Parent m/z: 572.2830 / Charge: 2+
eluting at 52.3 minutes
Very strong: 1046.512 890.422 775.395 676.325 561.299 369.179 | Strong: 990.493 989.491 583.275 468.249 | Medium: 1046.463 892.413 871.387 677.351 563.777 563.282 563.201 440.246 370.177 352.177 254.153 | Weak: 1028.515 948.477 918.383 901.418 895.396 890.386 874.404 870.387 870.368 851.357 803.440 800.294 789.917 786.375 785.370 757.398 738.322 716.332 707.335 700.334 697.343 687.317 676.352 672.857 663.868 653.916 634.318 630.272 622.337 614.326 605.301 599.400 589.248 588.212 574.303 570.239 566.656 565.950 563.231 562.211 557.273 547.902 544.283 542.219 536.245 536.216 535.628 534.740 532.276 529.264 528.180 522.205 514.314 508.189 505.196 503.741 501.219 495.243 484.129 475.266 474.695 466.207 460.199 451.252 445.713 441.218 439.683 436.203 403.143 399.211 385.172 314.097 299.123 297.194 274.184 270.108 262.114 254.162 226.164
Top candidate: PGVDVDSEAVR
Probability: 99%
PTMs: none
Formula: C47H78N14O19
Error: -4.6 ppm
Share of listed intensity explained: 67%
Bonds covered: 7 of 10
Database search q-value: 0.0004
Measured neutral mass: 1142.551 Da
Peak annotations:
- b3, 254.153
- y2, 274.184
- b4, 369.179
- y8++, 445.713
- b5, 468.249
- y9++, 495.243
- y5-NH3, 544.283
- y5, 561.299
- precursor-H2O++, 563.282
- precursor-NH3++, 563.777
- b6, 583.275
- y6, 676.325
- y7-H2O, 757.398
- y7, 775.395
- b9, 870.387
- y8, 890.422
- y9, 989.491
- y10-H2O, 1028.515
- y10, 1046.512

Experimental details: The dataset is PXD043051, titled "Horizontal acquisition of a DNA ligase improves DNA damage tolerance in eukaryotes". The sample comes from Adineta vaga. The sample: material: whole animal soluble protein extract. Proteolysis was carried out with trypsin. Which instrument? timsTOF Pro.